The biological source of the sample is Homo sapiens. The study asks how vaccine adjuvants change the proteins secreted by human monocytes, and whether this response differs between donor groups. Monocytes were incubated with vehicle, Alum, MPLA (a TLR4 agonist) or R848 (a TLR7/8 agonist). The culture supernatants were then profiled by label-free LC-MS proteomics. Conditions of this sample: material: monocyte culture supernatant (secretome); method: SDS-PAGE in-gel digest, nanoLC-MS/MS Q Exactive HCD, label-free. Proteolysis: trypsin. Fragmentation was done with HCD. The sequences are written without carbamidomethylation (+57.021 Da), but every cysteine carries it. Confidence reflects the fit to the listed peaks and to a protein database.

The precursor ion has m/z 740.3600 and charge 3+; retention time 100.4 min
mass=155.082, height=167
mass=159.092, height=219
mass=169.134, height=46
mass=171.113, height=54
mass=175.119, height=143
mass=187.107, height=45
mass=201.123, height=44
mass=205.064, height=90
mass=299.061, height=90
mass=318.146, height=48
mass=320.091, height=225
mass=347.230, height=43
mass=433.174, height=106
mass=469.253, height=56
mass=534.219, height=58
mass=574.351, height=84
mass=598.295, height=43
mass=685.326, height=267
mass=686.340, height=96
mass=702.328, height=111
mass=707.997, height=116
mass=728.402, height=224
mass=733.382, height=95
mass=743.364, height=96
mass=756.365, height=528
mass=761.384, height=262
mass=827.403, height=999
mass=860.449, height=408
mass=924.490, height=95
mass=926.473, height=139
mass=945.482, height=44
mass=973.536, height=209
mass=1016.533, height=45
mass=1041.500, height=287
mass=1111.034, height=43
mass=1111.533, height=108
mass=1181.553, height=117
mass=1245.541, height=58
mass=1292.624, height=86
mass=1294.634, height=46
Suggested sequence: (+43.01)-AGYTDKVVIGMDVAASEFFR
Match confidence: 90%
Modifications: carbamylation on the N-terminus | Mass error: -6.6 ppm | Matched intensity: 42% | Source protein: Alpha-enolase (ENO1, P06733) | Observed mass: 2218.058 Da | Residues whose order the peaks leave open: A1-M11
Assignments: 175.119 [y1] | 469.253 [y3] | 598.295 [y4] | 685.326 [y5] | 756.365 [y6] | 827.403 [y7] | 926.473 [y8] | 1041.500 [y9] | 171.113 [internal IG]